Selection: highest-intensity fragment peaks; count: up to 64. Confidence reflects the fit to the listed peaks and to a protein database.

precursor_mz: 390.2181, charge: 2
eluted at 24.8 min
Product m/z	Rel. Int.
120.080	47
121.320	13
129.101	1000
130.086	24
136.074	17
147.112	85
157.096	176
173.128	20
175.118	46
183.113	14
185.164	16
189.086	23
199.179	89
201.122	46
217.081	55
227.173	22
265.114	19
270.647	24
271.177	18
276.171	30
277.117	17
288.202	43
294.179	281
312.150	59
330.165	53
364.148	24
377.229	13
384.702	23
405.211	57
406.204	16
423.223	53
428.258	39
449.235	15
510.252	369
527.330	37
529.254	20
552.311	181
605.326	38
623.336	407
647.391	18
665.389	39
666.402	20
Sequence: GVISEFK (70%); or GVLSEFK (25%)
Neutral mass: 778.422 Da
Marked peaks under the best match: [(147.112, "y1"), (294.179, "y2"), (423.223, "y3"), (510.252, "y4"), (623.336, "y5"), (157.096, "b2"), (130.086, "y1-NH3"), (276.171, "y2-H2O"), (405.211, "y3-H2O"), (605.326, "y5-H2O"), (129.101, "a2"), (173.128, "int IS-CO"), (183.113, "int IS-H2O"), (189.086, "int SE-CO"), (201.122, "int IS"), (217.081, "int SE"), (277.117, "int EF"), (330.165, "int ISE"), (364.148, "int SEF"), (120.080, "imm. F")]

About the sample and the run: Digestion: trypsin. The instrument was Orbitrap Exploris 480, and the fragmentation method was HCD.